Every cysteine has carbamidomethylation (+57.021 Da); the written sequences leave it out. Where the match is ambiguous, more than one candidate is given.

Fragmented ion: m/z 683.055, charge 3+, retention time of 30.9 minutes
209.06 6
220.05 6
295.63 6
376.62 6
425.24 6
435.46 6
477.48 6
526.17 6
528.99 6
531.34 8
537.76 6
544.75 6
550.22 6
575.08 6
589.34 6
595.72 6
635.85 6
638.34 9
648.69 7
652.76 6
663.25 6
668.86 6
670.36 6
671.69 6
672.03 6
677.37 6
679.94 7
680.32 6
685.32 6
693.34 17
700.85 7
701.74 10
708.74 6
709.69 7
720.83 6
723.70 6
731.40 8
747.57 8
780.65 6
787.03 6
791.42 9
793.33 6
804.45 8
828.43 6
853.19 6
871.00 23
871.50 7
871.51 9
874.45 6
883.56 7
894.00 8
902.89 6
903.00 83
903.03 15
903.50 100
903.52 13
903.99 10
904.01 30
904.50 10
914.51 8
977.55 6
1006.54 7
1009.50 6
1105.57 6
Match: NKPTLIM(+15.99)VKTVIGYGAPTK (good, 90%)
PTMs: oxidation on M7
Matched intensity: 21%
Bonds covered: 5 of 18
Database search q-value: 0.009
Precursor neutral mass: 2046.143 Da
Residues the ladder does not order: N1-K2, P3-T4, I6-K9, T10-I12, G13-K19
Ions assigned:
693.34  y7
1006.54  y10
747.57  y14++
804.45  y15++
903.50  y17++

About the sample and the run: The sample was sourced from Euglena gracilis. Digestion was done with trypsin. Fragment masses are of low resolution, good to about 0.5 m/z.